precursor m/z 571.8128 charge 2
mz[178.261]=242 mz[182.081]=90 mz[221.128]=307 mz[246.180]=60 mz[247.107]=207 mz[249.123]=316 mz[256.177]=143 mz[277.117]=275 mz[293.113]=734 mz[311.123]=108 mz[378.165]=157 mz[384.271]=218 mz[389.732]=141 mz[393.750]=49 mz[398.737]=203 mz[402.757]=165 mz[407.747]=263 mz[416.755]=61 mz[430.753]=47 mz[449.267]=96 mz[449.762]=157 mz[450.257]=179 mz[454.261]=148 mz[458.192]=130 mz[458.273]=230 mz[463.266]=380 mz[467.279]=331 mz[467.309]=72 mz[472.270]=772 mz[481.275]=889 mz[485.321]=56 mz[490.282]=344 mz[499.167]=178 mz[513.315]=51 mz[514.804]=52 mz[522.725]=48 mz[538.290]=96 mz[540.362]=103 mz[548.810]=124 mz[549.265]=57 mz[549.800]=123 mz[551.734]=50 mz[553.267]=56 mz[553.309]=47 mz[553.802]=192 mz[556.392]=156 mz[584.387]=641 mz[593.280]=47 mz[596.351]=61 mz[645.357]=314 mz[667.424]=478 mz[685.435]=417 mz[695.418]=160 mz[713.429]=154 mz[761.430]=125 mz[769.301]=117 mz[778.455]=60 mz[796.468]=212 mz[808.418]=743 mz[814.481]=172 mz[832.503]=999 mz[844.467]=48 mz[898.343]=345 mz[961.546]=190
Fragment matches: 182.081 -> y1, 311.123 -> y2, 458.192 -> y3, 256.177 -> b2, 384.271 -> b3, 485.321 -> b4, 584.387 -> b5, 685.435 -> b6, 832.503 -> b7, 416.755 -> b7 2+, 961.546 -> b8, 481.275 -> b8 2+, 293.113 -> y2-H2O, 467.309 -> b4-H2O, 667.424 -> b6-H2O, 407.747 -> b7-H2O 2+, 472.270 -> b8-H2O 2+, 556.392 -> a5, 221.128 -> internal-TF-CO, 249.123 -> internal-TF, 277.117 -> internal-FE, 378.165 -> internal-TFE
Proposed peptide: RVKTVTFEY (99%)
Modified residues: none; Formula: C53H83N13O15; Matched intensity: 53%; Bonds covered: 7 of 8; From protein: Cytosolic 10-formyltetrahydrofolate dehydrogenase (ALDH1L1, O75891); Residues: 894-902; Taxon: Homo sapiens; Observed mass: 1141.611 Da; Order not fixed by the main ion series: R1-V2

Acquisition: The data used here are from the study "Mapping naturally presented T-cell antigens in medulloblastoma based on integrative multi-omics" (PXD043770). In terms of species, the sample is from Homo sapiens. These peptides were analyzed without prior protease digestion. These are CID spectra acquired on Orbitrap Fusion Lumos.